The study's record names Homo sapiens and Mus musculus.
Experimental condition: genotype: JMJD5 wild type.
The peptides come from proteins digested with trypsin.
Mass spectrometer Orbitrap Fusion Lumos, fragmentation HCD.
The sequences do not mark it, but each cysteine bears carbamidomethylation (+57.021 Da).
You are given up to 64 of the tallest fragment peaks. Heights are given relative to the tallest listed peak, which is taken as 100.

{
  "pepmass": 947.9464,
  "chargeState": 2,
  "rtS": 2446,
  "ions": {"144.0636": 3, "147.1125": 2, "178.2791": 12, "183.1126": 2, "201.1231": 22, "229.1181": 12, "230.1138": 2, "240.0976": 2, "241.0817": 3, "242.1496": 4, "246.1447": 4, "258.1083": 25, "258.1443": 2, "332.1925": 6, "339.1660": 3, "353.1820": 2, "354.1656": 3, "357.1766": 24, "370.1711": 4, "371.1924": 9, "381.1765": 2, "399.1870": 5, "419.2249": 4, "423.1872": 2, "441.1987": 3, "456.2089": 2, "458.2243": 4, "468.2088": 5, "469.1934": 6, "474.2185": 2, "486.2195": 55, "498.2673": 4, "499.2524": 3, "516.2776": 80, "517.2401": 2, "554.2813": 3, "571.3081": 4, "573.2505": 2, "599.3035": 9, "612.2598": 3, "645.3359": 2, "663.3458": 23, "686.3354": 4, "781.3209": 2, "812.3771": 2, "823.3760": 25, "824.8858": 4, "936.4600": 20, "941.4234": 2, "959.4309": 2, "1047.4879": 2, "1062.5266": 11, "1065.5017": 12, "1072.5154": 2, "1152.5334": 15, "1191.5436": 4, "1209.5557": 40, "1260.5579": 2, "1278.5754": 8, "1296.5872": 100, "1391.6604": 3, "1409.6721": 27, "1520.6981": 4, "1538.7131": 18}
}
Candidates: {"DLQEISGSELCFPSGQK": "very high"}
PTMs: only the fixed ones; Elemental formula: C80H127N21O30S; Precursor error: +0.2 ppm; Backbone bonds with an ion: 14 of 16; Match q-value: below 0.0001; From protein: 5'-3' DNA helicase ZGRF1 (ZGRF1, Q86YA3); Taxon: Homo sapiens; Measured neutral mass: 1893.878 Da; Order taken from the database: D1-L2, G15-Q16
Assignments: 147.1125 [y1] | 201.1231 [a2] | 229.1181 [b2] | 230.1138 [int QE-CO] | 240.0976 [int QE-H2O] | 242.1496 [int LQ] | 258.1083 [int QE] | 258.1443 [y2-NH3] | 332.1925 [y3] | 339.1660 [b3-H2O] | 353.1820 [int LQE-H2O] | 357.1766 [b3] | 370.1711 [int PSGQ] | 371.1924 [int LQE] | 419.2249 [y4] | 458.2243 [a4] | 468.2088 [b4-H2O] | 469.1934 [b4-NH3] | 486.2195 [b4] | 498.2673 [y5-H2O] | 499.2524 [y5-NH3] | 516.2776 [y5] | 571.3081 [a5] | 599.3035 [b5] | 645.3359 [y6-H2O] | 663.3458 [y6] | 686.3354 [b6] | 812.3771 [b8-H2O] | 823.3760 [y7] | 824.8858 [y15-H2O++] | 936.4600 [y8] | 941.4234 [b9-H2O] | 959.4309 [b9] | 1047.4879 [y9-H2O] | 1065.5017 [y9] | 1072.5154 [b10] | 1152.5334 [y10] | 1191.5436 [y11-H2O] | 1209.5557 [y11] | 1278.5754 [y12-H2O] | 1296.5872 [y12] | 1391.6604 [y13-H2O] | 1409.6721 [y13] | 1520.6981 [y14-H2O] | 1538.7131 [y14]